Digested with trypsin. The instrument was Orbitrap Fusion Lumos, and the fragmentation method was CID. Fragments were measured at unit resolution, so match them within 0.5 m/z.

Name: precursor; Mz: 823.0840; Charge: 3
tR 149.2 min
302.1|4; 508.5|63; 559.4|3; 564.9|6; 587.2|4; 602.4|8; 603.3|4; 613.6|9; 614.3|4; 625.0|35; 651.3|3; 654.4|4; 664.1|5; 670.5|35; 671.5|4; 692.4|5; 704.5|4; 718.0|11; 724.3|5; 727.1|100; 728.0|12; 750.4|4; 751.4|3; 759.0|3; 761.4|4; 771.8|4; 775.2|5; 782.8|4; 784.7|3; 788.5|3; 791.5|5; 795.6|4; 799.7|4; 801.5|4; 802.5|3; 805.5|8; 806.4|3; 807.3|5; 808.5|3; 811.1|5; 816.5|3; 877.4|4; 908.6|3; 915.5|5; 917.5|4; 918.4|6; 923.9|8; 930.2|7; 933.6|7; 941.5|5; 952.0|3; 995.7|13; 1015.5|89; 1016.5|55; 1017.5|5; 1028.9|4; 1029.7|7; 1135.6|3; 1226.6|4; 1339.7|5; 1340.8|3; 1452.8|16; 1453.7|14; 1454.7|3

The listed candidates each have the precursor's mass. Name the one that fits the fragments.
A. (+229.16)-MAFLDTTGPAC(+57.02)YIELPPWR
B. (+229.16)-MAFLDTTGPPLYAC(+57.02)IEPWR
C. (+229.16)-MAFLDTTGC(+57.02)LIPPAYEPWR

Answer C: (+229.16)-MAFLDTTGC(+57.02)LIPPAYEPWR. Tally of matched b and y ions: 3 for A, 4 for B and 12 for C.

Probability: 99%
Peaks accounted for:
  727.1 b11^2
  1015.5 y8
  508.5 y8^2
  1016.5 y8+i
  670.5 b10^2
  1452.8 b11
  1453.7 b11+i
  718.0 b11-H2O^2
  613.6 b9^2
  918.4 y7
  564.9 y9^2
  692.4 b4
  807.3 b5
  1339.7 b10
  750.4 y5
  1226.6 b9
  587.2 y4
  1340.8 b10+i
  908.6 b6